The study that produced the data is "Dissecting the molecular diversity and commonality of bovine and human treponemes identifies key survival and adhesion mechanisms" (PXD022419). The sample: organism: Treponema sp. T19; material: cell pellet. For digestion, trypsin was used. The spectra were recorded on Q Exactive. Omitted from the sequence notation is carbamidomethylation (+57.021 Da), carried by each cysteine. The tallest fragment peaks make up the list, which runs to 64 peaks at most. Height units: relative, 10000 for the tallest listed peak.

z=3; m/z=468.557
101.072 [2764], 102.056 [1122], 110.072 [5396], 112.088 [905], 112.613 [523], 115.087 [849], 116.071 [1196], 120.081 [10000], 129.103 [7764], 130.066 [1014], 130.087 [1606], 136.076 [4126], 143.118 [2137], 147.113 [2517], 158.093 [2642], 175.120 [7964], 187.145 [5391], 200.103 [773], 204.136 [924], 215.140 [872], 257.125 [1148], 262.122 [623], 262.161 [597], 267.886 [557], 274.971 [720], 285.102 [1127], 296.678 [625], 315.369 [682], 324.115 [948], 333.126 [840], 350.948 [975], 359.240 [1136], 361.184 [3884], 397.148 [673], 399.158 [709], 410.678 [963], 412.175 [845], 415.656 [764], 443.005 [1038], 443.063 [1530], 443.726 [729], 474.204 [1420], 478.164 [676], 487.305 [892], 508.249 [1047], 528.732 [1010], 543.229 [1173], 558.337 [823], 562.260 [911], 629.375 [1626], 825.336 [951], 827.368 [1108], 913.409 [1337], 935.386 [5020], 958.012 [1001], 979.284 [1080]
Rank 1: HM[Oxidation]TCTQAAQIAR
Certainty: almost certain, 99%
Other candidates: none close
Modified residues: oxidation on M2
Chemical formula: C55H94N20O19S2
Theoretical neutral mass: 1402.6446 Da
Bond coverage: 7 of 11
Measured neutral mass: 1402.649 Da
Stretches of unproven order: H1-M2, T3-T5, I10-A11
Peak assignments: 175.120 y1+, 110.072 imm. H, 101.072 imm. Q, 158.093 y1-NH3+, 629.375 y6+, 359.240 y3+, 285.102 b2+, 324.115 b5++, 112.088 imm. R-NH3, 487.305 y4+, 558.337 y5+